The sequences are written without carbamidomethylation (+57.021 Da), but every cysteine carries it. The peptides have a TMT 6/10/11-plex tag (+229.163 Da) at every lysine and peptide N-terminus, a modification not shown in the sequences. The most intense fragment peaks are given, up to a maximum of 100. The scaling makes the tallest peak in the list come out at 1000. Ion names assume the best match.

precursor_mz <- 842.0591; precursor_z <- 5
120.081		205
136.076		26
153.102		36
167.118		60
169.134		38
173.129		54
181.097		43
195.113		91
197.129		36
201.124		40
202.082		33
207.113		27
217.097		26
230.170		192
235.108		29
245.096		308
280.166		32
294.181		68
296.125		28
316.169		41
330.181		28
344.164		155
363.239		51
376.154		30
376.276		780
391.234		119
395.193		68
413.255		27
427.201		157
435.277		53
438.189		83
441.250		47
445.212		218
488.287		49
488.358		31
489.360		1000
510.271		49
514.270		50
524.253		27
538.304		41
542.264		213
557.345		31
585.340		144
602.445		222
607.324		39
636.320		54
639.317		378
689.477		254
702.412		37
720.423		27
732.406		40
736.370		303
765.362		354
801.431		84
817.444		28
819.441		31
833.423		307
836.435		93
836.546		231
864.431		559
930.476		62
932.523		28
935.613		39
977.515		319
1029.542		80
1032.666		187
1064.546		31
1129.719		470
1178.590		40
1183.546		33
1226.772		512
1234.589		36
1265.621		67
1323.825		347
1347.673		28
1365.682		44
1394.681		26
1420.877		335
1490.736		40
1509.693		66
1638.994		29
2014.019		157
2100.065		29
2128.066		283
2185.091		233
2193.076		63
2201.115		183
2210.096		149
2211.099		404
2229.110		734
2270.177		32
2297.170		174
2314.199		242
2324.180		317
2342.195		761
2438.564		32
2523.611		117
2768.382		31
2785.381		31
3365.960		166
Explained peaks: y1+ 376.28; y2+ 489.36; y3+ 602.45; y4+ 689.48; y5+ 836.55; y6+ 935.61; y7+ 1032.67; y8+ 1129.72; y9+ 1226.77; y10+ 1323.83; y11+ 1420.88; b3+ 636.32; b4+ 765.36; b5+ 864.43; b6+ 977.52; b7+ 1064.55; b8+ 1178.59; b9+ 1265.62; b11+ 1509.69; b13+ 2014.02; b14+ 2128.07; b15+ 2229.11; b16+ 2342.20; b15-H2O+ 2211.10; b16-H2O+ 2324.18; b20-H2O+ 2768.38; a5+ 836.44; a14+ 2100.07; a15+ 2201.12; a16+ 2314.20; int PP-CO 167.12; int PV-CO 169.13; int IS-CO 173.13; int PP 195.11; int PV 197.13; int IS 201.12; int SN 202.08; int FS-CO 207.11; int FS-H2O 217.10; int FS 235.11; int P[Oxidation]M 245.10; int PPV 294.18; int P[Oxidation]MV 344.16; int PPPV 391.23; int PPVF 441.25; int P[Oxidation]MVT 445.21; int PPPPV 488.29; int PPPVF 538.30; int P[Oxidation]MVTP 542.26; int PPPPPV 585.34; int P[Oxidation]MVTPP 639.32; int FKNT 720.42; F immonium 120.08; intact tag 230.17
Peptide candidates:
* STW[Dioxidation]EVISNSEDFKNTIP[Oxidation]MVTPPPPPVFSLLK | 45%
* STW[Dioxidation]EVISNSEDFKNTIPM[Oxidation]VTPPPPPVFSLLK | 40%
Measured neutral mass: 4205.259 Da

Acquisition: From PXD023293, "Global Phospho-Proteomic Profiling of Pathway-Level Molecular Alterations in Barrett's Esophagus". The sample was prepared from Homo sapiens. Recorded for this sample: material: esophageal biopsy; multiplexed: Barrett's esophagus, paired adjacent normal and non-Barrett's control biopsies. The peptides result from digestion with trypsin. Source instrument: Q Exactive HF-X. The software merged each recognised isotope cluster into one peak at charge 1.